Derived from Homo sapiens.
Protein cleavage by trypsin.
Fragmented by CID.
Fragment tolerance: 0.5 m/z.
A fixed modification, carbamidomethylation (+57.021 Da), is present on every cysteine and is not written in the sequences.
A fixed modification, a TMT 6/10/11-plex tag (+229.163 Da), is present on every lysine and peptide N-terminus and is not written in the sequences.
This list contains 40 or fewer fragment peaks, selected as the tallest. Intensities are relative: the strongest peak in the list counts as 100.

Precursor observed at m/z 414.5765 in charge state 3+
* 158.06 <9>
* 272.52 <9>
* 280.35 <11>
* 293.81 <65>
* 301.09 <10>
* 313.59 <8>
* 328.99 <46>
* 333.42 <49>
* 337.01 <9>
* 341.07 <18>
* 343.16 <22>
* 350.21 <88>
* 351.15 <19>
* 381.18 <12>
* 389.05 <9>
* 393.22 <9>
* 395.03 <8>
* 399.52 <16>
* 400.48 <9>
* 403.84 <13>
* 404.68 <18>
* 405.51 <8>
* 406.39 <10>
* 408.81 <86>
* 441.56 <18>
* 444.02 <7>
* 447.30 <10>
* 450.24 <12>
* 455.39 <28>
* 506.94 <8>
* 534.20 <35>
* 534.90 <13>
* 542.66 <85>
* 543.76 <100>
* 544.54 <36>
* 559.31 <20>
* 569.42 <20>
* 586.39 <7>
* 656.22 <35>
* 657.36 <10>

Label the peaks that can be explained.
y5 559.31, y5(2+) 280.35, y6 656.22, y6(2+) 328.99, y8(2+) 450.24, b1 343.16, b3 586.39, b3(2+) 293.81, b6(2+) 455.39, b8(2+) 534.20, b3-17 569.42, y3 or b4-18(2+) 333.42, prec-18(3+) 408.81, y6 iso1 657.36

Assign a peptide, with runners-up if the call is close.
1. ISRPPEASR | 99%

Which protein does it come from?
UPF0606 protein KIAA1549 (KIAA1549, Q9HCM3), residues 1472 to 1480.